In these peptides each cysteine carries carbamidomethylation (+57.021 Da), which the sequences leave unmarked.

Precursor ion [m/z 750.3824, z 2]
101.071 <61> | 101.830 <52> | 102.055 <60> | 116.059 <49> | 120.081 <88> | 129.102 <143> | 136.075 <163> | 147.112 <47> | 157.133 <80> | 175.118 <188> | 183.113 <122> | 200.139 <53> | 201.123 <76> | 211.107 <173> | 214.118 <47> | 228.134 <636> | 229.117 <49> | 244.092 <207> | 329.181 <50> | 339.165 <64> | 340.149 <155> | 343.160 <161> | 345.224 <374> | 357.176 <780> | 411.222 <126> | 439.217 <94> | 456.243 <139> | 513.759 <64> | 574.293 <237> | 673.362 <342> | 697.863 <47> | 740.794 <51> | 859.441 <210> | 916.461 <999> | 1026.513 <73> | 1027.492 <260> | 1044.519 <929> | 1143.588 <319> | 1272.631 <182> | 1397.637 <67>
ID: LNEVQGWVNDGLR
Estimated confidence: almost certain
Molecular formula: C65H102N20O21
Monoisotopic mass: 1498.7528 Da
Precursor error: -1.7 ppm
Intensity explained: 87%
Backbone bonds with an ion: 9 of 12
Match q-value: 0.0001
Protein's organism: Marchantia polymorpha
Observed mass: 1498.750 Da
What each peak is:
101.071 <61> "Imm-Q" | 101.830 <52> "?" | 102.055 <60> "Imm-E" | 116.059 <49> "?" | 120.081 <88> "?" | 129.102 <143> "?" | 136.075 <163> "?" | 147.112 <47> "?" | 157.133 <80> "?" | 175.118 <188> "y1" | 183.113 <122> "?" | 200.139 <53> "a2" | 201.123 <76> "int EV-CO" | 211.107 <173> "b2-NH3" | 214.118 <47> "int VN" | 228.134 <636> "b2" | 229.117 <49> "int EV" | 244.092 <207> "int NE" | 329.181 <50> "a3" | 339.165 <64> "b3-H2O" | 340.149 <155> "b3-NH3" | 343.160 <161> "int NEV" | 345.224 <374> "y3" | 357.176 <780> "b3" | 411.222 <126> "?" | 439.217 <94> "b4-NH3" | 456.243 <139> "b4" | 513.759 <64> "y9-H2O 2+" | 574.293 <237> "y5" | 673.362 <342> "y6" | 697.863 <47> "?" | 740.794 <51> "?" | 859.441 <210> "y7" | 916.461 <999> "y8" | 1026.513 <73> "y9-H2O" | 1027.492 <260> "y9-NH3" | 1044.519 <929> "y9" | 1143.588 <319> "y10" | 1272.631 <182> "y11" | 1397.637 <67> "?"

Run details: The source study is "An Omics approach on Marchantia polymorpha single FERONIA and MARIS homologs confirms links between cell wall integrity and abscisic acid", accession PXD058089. The sample under study is from Marchantia polymorpha. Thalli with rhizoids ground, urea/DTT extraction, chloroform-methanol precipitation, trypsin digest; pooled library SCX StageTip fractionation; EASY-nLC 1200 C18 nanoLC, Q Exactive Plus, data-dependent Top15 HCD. Sample conditions: run type: fraction series; material: thallus with rhizoids; pooled conditions: Tak-1, Tak-2, Mpfer-1, Mpmri-1; extract: strong cation exchange fractionation; fraction: SCX fraction 7. Proteolysis: trypsin. Spectra were acquired by HCD fragmentation; the instrument was Q Exactive Plus.